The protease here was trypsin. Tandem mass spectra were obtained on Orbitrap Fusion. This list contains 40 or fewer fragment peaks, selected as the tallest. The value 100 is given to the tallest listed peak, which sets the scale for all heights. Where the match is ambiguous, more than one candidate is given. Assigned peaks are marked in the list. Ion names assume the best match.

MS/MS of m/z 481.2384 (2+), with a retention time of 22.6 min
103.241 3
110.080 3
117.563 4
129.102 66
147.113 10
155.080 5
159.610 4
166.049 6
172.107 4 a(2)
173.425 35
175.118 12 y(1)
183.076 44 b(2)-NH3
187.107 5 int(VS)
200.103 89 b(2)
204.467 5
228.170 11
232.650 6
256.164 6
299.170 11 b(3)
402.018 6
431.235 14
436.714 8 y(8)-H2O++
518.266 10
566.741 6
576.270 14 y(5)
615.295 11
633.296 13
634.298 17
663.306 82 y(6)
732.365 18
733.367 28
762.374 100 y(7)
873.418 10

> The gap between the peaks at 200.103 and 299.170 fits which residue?
The two peaks differ by 99.067; this matches valine (V), residue mass 99.068.

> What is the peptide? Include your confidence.
AQVSANSER
Probability correct: 0.98

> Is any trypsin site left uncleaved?
None present.

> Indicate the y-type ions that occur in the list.
y1, y5, y6 and y7.